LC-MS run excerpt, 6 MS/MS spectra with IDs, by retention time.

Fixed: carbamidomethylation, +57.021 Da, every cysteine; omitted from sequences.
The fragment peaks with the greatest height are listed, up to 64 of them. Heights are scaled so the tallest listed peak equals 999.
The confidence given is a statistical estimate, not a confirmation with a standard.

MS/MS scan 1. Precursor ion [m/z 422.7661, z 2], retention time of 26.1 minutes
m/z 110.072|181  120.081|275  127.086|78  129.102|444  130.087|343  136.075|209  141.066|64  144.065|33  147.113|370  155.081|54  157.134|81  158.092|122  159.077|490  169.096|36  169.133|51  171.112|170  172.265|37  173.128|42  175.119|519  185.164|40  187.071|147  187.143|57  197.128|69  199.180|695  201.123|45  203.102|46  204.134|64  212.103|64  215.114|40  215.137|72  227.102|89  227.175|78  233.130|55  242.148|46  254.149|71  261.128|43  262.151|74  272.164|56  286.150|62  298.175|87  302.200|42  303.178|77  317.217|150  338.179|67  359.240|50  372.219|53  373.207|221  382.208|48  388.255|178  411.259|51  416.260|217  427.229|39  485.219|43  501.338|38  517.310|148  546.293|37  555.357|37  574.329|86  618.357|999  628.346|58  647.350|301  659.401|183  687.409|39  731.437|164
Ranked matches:
#1 IITTLAGR [0.99]
Modified residues: none | Protein match: ATP-dependent zinc metalloprotease FtsH (ftsH, A0A6B9XNC3) | Precursor neutral mass: 843.518 Da | Residues whose order the peaks leave open: A6-G7
Peaks accounted for:
y_1-NH3 158.092
y_1 175.119
a_2 199.180
y_2-NH3 215.114
b_2 227.175
internal LAG 242.148
y_3-NH3 286.150
y_3 303.178
b_4-H2O 411.259
y_4 416.260
y_5 517.310
y_6 618.357
y_7 731.437

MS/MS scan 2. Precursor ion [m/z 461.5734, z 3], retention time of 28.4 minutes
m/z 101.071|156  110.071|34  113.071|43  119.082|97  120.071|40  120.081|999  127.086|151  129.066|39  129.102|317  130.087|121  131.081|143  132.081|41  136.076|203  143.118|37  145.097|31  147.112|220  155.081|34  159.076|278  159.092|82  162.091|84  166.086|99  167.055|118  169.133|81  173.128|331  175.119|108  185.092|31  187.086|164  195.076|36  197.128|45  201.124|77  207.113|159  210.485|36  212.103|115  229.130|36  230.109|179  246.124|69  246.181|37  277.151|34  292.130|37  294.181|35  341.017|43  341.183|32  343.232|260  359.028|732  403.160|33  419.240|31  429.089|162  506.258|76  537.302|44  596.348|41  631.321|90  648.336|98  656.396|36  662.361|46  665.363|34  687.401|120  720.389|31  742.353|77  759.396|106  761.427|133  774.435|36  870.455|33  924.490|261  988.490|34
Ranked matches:
#1 TGATQYVRPDKF [0.99]
Modified residues: none | Protein match: WW domain-containing protein (PHATR_43786, B5Y5W1) | Precursor neutral mass: 1381.698 Da | Residues whose order the peaks leave open: T1-G2, T4-Q5, P9-D10
Peaks accounted for:
Q immonium 101.071
F immonium 120.081
a_2 131.081
Y immonium 136.076
b_2 159.076
y_1 166.086
b_3-H2O 212.103
b_3 230.109
y_2-NH3 277.151
y_2 294.181
internal PDK 341.183
internal YVR 419.240
y_4 506.258
y_5 662.361
y_6 761.427
y_7 924.490

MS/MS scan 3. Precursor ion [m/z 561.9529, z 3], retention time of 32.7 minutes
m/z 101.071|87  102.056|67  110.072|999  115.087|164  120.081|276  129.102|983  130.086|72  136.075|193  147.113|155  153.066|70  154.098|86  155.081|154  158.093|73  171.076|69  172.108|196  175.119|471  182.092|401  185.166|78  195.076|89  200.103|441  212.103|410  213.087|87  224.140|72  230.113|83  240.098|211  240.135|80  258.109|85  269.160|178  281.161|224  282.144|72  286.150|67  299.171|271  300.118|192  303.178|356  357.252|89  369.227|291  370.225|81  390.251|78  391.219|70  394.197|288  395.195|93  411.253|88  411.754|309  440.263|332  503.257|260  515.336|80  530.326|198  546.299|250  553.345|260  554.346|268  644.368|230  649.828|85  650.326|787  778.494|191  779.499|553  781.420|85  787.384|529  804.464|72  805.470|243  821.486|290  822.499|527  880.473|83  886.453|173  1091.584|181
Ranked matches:
#1 QEKPDSIVHFAEQR [0.99]
Modified residues: none | Protein match: NAD-dependent epimerase/dehydratase domain-containing protein (PTTT1_LOCUS6303, A0A8J9S0J9) | Precursor neutral mass: 1682.837 Da | Residues whose order the peaks leave open: Q1-E2, P4-I7, A11-E12
Peaks accounted for:
a_1 101.071
E immonium 102.056
H immonium 110.072
F immonium 120.081
y_1-NH3 158.093
y_1 175.119
a_2 230.113
b_2-H2O 240.098
b_2 258.109
y_2-NH3 286.150
internal PDS 300.118
y_2 303.178
y_6^2+ 394.197
y_4 503.257
y_11^2+ 649.828
y_5 650.326
y_6 787.384
y_7 886.453

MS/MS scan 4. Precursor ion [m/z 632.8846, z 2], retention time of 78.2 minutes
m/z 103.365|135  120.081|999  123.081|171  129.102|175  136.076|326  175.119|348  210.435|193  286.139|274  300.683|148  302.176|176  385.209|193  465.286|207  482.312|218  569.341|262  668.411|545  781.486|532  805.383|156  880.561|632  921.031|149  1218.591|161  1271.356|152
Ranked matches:
#1 GDIVVLVSPPLR [0.99]
Modified residues: none | Protein match: Sm domain-containing protein (PTTT1_LOCUS37239, A0A8J9SBI8) | Precursor neutral mass: 1263.755 Da | Residues whose order the peaks leave open: G1-I3, P9-L11
Peaks accounted for:
y_1 175.119
b_3 286.139
b_4 385.209
y_4-NH3 465.286
y_4 482.312
y_5 569.341
y_6 668.411
y_7 781.486
y_8 880.561

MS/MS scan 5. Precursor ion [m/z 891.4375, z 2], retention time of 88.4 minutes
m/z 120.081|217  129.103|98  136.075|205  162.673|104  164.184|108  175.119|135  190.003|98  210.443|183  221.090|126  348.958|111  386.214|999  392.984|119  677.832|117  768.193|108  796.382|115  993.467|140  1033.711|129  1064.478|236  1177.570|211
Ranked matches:
#1 YGVEGVIASIEYDPNR [0.90]
Modified residues: none | Protein match: Large ribosomal subunit protein uL2c (rpl2, A0T0I1) | Precursor neutral mass: 1780.860 Da | Residues whose order the peaks leave open: Y1-G2, V3-V6, I7-A8, S9-D13, P14-N15
Peaks accounted for:
Y immonium 136.075
y_1 175.119
b_2 221.090
y_3 386.214
y_8 993.467
y_10 1177.570

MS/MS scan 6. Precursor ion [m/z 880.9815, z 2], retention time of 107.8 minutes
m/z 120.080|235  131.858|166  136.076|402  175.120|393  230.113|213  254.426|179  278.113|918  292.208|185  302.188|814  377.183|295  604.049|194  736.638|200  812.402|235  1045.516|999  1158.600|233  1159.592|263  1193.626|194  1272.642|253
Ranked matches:
#1 YNVLLIADEVQTGLGR [0.90]
Modified residues: none | Protein match: Ornithine aminotransferase (PTTT1_LOCUS13714, A0A8J9SIF5) | Precursor neutral mass: 1759.948 Da | Residues whose order the peaks leave open: Y1-N2, A7-G15
Peaks accounted for:
Y immonium 136.076
y_1 175.120
internal QT 230.113
b_2 278.113
b_3 377.183
y_10 1045.516
y_11 1158.600

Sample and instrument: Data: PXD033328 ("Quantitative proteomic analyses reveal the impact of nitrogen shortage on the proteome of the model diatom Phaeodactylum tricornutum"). Sample from Phaeodactylum tricornutum. Sample details: strain: Pt1 CCMP2561; material: cells; time: 7 days. Protease used: trypsin. Spectra were recorded on Q Exactive HF using HCD fragmentation.